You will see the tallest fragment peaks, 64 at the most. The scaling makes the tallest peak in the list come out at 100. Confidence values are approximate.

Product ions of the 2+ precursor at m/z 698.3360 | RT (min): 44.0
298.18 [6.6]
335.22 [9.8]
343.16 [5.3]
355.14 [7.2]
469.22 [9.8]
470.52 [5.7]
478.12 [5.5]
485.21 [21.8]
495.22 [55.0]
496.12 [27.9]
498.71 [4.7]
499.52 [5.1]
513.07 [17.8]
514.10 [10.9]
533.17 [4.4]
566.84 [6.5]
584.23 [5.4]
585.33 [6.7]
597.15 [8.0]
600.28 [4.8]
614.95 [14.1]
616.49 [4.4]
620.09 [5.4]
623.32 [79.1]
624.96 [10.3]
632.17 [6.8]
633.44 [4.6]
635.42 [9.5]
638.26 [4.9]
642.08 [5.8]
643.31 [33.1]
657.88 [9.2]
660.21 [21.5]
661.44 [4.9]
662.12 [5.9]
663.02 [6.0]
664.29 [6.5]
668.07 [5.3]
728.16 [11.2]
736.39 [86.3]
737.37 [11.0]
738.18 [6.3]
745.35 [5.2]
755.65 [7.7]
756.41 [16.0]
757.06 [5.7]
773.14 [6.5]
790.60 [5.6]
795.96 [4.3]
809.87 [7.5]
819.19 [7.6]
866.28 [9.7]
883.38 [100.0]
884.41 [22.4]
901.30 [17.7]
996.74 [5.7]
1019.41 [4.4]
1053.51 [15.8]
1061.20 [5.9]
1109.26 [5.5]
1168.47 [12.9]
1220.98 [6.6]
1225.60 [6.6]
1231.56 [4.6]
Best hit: [Carbamidomethyl]-LGDGLFLQC[Carbamidomethyl]C[Carbamidomethyl]R
Est. probability: 0.75
Lower-ranked matches: anything else, probability 0.25
Neutral mass: 1394.657 Da
Annotation: 335.22 [y2], 495.22 [y3], 623.32 [y4], 736.39 [y5], 883.38 [y6], 498.71 [y7^2], 1053.51 [y8], 1168.47 [y9], 1225.60 [y10], 343.16 [b3], 513.07 [b5], 660.21 [b6], 901.30 [b8], 478.12 [y3-17], 866.28 [y6-17], 485.21 [a5], 737.37 [y5 isotope]

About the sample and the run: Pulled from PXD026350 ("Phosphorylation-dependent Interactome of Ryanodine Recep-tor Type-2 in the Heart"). The sample was obtained from Mus musculus. Experimental condition: material: heart ventricle lysate. The protease here was trypsin. Spectra from LTQ Orbitrap Discovery, fragmentation method CID. The fragment scans are low resolution (about ±0.5 m/z).